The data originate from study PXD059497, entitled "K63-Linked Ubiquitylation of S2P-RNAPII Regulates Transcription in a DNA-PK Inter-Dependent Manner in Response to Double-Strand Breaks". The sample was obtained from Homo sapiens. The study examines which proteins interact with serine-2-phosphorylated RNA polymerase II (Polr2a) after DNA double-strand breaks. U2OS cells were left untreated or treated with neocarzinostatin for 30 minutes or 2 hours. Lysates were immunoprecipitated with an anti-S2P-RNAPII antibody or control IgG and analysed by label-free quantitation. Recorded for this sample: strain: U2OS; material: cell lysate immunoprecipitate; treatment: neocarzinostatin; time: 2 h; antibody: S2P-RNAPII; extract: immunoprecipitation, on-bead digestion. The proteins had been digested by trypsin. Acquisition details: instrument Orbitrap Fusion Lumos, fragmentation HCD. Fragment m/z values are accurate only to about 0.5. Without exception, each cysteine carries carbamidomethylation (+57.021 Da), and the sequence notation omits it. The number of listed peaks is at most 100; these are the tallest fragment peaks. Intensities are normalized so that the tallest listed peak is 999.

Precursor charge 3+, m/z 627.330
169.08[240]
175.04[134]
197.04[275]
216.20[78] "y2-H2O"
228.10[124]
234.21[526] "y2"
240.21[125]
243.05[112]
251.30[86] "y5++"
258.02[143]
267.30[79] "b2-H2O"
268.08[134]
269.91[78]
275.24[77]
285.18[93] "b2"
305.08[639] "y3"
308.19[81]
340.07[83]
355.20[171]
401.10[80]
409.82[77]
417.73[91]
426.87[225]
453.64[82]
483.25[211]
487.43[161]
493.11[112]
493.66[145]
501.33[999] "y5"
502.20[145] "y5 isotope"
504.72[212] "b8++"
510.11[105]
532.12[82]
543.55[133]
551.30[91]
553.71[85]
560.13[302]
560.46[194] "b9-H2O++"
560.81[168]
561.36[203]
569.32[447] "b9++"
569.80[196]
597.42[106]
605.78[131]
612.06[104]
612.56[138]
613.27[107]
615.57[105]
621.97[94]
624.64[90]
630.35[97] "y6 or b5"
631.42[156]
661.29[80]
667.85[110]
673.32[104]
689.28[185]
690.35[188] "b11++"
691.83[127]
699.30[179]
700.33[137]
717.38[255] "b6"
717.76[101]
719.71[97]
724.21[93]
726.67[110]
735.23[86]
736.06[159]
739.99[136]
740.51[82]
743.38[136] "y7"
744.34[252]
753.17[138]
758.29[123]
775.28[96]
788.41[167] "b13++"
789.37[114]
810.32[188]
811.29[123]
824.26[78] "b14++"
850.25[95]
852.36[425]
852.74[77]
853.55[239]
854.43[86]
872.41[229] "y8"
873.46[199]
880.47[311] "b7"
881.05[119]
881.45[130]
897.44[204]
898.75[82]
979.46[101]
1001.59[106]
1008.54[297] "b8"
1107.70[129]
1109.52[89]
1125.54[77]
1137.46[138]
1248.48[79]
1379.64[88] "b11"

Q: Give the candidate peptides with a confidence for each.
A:
#1 RKEESSYKEIEPVASK (confident)

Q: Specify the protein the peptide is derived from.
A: Replication factor C subunit 1 (RFC1, P35251), residues 324 to 339.

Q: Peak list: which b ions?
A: b2, b6, b7, b8, b9, b11, b13 and b14.